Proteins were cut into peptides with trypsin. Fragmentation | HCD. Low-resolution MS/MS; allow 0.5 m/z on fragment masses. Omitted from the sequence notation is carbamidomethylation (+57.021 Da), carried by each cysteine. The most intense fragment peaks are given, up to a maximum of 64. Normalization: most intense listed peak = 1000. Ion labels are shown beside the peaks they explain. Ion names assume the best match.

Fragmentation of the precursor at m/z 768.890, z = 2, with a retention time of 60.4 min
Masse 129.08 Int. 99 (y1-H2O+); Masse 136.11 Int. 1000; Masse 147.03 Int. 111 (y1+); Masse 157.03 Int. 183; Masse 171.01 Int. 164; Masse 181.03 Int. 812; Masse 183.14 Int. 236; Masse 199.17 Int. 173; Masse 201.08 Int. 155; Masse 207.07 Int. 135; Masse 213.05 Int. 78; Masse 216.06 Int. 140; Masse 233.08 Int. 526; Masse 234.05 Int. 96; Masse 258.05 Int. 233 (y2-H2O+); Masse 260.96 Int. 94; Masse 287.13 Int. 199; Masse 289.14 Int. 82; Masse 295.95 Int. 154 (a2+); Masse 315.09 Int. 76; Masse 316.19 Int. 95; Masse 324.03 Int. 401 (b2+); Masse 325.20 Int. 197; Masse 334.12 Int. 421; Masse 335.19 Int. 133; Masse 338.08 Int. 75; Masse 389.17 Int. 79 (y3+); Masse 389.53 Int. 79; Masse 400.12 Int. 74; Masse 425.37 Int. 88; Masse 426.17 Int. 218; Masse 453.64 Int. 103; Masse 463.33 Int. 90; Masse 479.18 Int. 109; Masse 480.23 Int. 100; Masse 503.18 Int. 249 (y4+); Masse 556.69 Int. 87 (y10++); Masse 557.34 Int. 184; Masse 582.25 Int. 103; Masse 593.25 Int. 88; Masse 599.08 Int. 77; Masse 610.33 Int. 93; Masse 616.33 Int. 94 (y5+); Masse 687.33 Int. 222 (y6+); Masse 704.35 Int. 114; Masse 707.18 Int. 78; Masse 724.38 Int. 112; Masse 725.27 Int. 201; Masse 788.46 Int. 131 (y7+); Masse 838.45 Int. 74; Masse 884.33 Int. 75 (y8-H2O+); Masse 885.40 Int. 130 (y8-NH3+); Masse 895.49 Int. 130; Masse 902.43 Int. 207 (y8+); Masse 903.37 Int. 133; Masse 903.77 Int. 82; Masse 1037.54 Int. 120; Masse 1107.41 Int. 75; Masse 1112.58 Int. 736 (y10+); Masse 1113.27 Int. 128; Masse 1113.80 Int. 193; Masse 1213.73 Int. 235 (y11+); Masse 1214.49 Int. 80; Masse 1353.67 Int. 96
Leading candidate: YCTPLNTALNLEK
Conf.: 0.99
Not ruled out: none found
Chemical formula: C67H109N17O22S
Bonds covered: 9 of 12
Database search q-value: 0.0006
Specificity: one end was not made by the enzyme